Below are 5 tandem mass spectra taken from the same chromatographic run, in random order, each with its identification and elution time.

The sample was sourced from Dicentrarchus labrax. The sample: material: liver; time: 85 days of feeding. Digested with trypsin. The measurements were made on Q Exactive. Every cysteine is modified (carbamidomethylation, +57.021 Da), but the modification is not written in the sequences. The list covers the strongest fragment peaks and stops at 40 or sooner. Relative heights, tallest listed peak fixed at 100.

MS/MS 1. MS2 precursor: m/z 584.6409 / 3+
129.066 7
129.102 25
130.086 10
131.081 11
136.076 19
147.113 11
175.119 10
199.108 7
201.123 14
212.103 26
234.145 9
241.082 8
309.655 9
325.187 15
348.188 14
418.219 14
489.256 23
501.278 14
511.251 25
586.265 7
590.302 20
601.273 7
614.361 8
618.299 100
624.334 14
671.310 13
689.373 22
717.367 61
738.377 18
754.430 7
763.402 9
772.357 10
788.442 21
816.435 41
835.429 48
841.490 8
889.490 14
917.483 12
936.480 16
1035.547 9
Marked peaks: y1 +K = 147.11; y2 +S = 234.15; y3 +N = 348.19; y4 +Y = 511.25; y5 +I = 624.33; y6 +N = 738.38; y7 +P = 835.43; y7^2 = 418.22; y8 +T = 936.48; y9 +V = 1035.55; b4 = 489.26; b5 +E = 618.30; b5^2 = 309.66; b6 +V = 717.37; b7 +V = 816.44; b8 +T = 917.48; y1-H2O = 129.10; y1-NH3 = 130.09; b5-NH3 = 601.27; a5 = 590.30; a6 = 689.37; a7 = 788.44; a8 = 889.49; int TP = 199.11; int VT = 201.12; int PN = 212.10; int PNI = 325.19; imm(Y) = 136.08
Suggested sequence: RGFQEVVTPNIYNSK, confident, 99%
RT (min): 61.3

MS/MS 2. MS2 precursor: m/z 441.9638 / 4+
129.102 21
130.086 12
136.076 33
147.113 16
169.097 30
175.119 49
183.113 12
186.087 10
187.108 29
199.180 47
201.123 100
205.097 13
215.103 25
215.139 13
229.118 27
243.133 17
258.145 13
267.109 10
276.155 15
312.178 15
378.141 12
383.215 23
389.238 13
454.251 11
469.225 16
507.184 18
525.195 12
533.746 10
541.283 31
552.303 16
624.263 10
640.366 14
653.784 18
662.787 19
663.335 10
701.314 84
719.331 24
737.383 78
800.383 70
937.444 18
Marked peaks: y1 +R = 175.12; y2 +H = 312.18; y3 +A = 383.22; y4 +A = 454.25; y5 +S = 541.28; y6 +C = 701.31; y7 +V = 800.38; y8 +H = 937.44; y8^2 = 469.23; y9^2 +E = 533.75; y11^2 +EE = 662.79; y12^2 +I = 719.33; b2 +VD = 215.10; y11-H2O^2 = 653.78; b5-H2O = 552.30; a2 = 187.11; int DL-CO = 201.12; int IE-CO = 215.14; int DL = 229.12; int IE = 243.13; int EH = 267.11; int EEEH = 525.20
Suggested sequence: VDLIEEEHVCSAAHR, confident, 99%
RT (min): 39.1

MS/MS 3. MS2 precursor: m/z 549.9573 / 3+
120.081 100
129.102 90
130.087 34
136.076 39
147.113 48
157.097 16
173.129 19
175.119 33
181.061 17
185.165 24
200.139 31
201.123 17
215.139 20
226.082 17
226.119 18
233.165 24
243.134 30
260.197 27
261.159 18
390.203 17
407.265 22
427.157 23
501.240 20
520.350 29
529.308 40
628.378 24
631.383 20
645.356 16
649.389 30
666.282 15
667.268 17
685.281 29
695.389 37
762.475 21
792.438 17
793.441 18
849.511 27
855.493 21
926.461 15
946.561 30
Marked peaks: y1 +K = 147.11; y2 +I = 260.20; y3 +F = 407.27; y4 +L = 520.35; y5 +E = 649.39; y6 +I = 762.48; y7 +S = 849.51; y8 +P = 946.56; y1-H2O = 129.10; y1-NH3 = 130.09; y5-H2O = 631.38; b2-NH3 = 226.08; b4-H2O = 427.16; b6-NH3 = 685.28; int SI-CO = 173.13; int SI = 201.12; int IE-CO = 215.14; int LF-CO = 233.17; int IE = 243.13; int LF = 261.16; int ELF = 390.20; imm(F) = 120.08
Suggested sequence: QNSDKEPSIELFIK, confident, 99%
RT (min): 83.0

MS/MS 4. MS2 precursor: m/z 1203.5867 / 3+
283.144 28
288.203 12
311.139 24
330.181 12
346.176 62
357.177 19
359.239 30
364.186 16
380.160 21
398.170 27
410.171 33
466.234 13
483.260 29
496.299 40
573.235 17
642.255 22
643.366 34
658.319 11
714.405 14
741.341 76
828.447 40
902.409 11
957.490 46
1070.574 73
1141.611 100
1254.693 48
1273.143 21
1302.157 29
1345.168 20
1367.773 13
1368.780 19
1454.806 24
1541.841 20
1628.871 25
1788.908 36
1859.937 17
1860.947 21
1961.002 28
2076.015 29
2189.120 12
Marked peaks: y2 +IR = 288.20; y3 +A = 359.24; y4 +H = 496.30; y5 +F = 643.37; y6 +A = 714.41; y7 +N = 828.45; y8 +E = 957.49; y9 +L = 1070.57; y10 +A = 1141.61; y11 +L = 1254.69; y12 +L = 1367.77; y13 +S = 1454.81; y14 +S = 1541.84; y15 +S = 1628.87; y16 +C = 1788.91; y17 +A = 1859.94; y18 +T = 1961.00; y19 +D = 2076.02; y20 +I = 2189.12; y24^2 = 1273.14; y26^2 +SG = 1345.17; b3 +LSY = 364.19; b5 +FF = 658.32; b3-H2O = 346.18; b7-H2O = 902.41; int YF-CO = 283.14; int YF = 311.14; int LEN = 357.18; int SYF-H2O = 380.16; int SYF = 398.17; int FFD = 410.17; int YFFD = 573.24; y12+i = 1368.78; y17+i = 1860.95
Suggested sequence: LSYFFDFSGPSTAIDTACSSSLLALENAFHAIR, confident, 99%
RT (min): 148.7

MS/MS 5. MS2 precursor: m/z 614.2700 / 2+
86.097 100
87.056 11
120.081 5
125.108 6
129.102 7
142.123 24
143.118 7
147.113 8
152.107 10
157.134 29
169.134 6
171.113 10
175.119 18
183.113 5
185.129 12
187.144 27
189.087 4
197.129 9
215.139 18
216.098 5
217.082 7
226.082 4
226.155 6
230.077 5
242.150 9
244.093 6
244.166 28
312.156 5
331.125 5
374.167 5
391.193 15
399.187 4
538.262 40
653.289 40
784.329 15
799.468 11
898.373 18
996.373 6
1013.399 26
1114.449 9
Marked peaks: y1 +R = 175.12; y3 +SE = 391.19; y4 +F = 538.26; y5 +D = 653.29; y6 +M = 784.33; y7 +N = 898.37; y8 +D = 1013.40; y9 +T = 1114.45; b2 +LT = 215.14; y3-NH3 = 374.17; y8-NH3 = 996.37; b2-H2O = 197.13; b3-H2O = 312.16; a2 = 187.14; int TD-CO = 189.09; int TD = 217.08; int DN = 230.08; int TDN = 331.13; imm(L/I) = 86.10; imm(N) = 87.06; imm(F) = 120.08
Suggested sequence: LTDNMDFSER, confident, 99%
RT (min): 53.8